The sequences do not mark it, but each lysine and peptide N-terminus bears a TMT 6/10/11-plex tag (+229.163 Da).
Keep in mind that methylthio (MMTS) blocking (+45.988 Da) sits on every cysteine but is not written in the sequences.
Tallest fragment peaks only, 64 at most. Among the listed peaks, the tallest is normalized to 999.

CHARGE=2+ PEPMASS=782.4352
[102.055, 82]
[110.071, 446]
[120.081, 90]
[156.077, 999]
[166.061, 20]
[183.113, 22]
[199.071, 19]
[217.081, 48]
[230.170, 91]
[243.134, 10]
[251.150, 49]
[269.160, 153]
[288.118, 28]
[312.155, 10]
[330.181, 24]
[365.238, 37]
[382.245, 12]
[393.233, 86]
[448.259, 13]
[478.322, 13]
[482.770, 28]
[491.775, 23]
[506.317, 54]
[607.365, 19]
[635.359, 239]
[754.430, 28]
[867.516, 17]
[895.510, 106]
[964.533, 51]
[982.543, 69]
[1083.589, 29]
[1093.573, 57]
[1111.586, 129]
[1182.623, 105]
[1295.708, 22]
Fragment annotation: 156.077 (y1 +H) | 269.160 (y2 +I) | 382.245 (y3 +I) | 393.233 (b1 +Y) | 506.317 (b2 +L) | 635.359 (b3 +E) | 895.510 (b5 +FI) | 982.543 (b6 +S) | 1111.586 (b7 +E) | 1182.623 (b8 +A) | 1295.708 (b9 +I) | 251.150 (y2-H2O) | 964.533 (b6-H2O) | 1093.573 (b7-H2O) | 365.238 (a1) | 478.322 (a2) | 607.365 (a3) | 867.516 (a5) | 1083.589 (a7) | 199.071 (int SE-H2O) | 217.081 (int SE) | 243.134 (int LE) | 288.118 (int SEA) | 102.055 (imm E) | 110.071 (imm H) | 120.081 (imm F) | 230.170 (intact tag)
Top hit: YLEFISEAIIH (near certain, 99%)
Chemical formula: C72[13C]4H115N14[15N]O20
Monoisotopic mass: 1562.8547 Da
Error: +0.7 ppm
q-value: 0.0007
Protein: Myoglobin (MB, P02170)
Residues: 104-114
Organism: Oryctolagus cuniculus
Cleavage: one end was not made by the enzyme

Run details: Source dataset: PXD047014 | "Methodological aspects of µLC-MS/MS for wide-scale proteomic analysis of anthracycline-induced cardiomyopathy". The sample originates from Oryctolagus cuniculus. Experimental condition: strain: New Zealand White; material: left ventricular myocardium; tmt channels: daunorubicin-treated and saline control, 3 animals each. Protein cleavage by trypsin. How were the spectra acquired? On Q Exactive, using HCD.